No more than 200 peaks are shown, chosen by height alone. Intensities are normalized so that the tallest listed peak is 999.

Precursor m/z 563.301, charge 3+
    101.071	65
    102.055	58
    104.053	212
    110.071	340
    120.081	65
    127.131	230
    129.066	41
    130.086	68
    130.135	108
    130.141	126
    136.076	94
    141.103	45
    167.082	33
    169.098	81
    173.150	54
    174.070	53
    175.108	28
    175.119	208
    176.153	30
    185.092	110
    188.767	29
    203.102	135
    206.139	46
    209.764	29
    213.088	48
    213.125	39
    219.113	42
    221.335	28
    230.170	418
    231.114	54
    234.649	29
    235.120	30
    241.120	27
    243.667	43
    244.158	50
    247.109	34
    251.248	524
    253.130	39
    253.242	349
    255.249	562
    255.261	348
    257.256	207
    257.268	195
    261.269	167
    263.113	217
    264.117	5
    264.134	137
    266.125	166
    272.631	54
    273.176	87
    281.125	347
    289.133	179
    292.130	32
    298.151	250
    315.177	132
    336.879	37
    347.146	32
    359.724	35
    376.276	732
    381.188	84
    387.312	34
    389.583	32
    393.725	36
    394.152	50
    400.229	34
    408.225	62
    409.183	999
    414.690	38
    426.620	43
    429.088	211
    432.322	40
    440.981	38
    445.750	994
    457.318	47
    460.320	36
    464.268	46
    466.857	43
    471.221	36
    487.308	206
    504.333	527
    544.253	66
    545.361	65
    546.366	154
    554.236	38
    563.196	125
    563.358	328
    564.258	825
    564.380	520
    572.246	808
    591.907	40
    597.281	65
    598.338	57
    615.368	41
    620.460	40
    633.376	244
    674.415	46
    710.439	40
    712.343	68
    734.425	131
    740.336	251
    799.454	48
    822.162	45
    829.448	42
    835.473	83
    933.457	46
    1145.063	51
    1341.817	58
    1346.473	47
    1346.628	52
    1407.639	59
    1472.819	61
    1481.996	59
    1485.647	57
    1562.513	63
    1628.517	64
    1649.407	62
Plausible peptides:
  [Acetyl]-THQYPALTTEQK[TMT6plex] (very strong)
Formula: C72[13C]4H119N18[15N]O24
Monoisotopic mass: 1686.8780 Da
Intensity explained: 39%
From protein: Fructose-bisphosphate aldolase (A0A3Q2CGC9)
Species: Cyprinodon variegatus
Residues whose order the peaks leave open: T1-H2, P5-A6
Peak annotations: 101.07 -> immonium Q; 102.06 -> immonium E; 110.07 -> immonium H; 127.13 -> tag reporter; 130.14 -> tag reporter; 130.14 -> tag reporter; 136.08 -> immonium Y; 230.17 -> tag ion; 244.16 -> y2-NH3++; 253.13 -> a2; 263.11 -> b2-H2O; 264.12 -> b2-H2O isotope; 281.13 -> b2; 376.28 -> y1; 381.19 -> a3; 409.18 -> b3; 487.31 -> y2-NH3; 504.33 -> y2; 544.25 -> a4; 554.24 -> b4-H2O; 572.25 -> b4; 615.37 -> y3-H2O; 633.38 -> y3; 712.34 -> a6; 734.43 -> y4; 740.34 -> b6; 835.47 -> y5

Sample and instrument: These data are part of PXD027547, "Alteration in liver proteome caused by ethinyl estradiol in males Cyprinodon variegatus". The sample derives from Cyprinodon variegatus. Sample conditions: run type: fraction series; material: liver; sex: male; TMT mix: 5 ethinyl estradiol 100 ng/L pools and 5 solvent control (DMSO) pools; time: 7 days exposure. Proteins were digested with trypsin. Instrument of acquisition: LTQ Orbitrap Elite.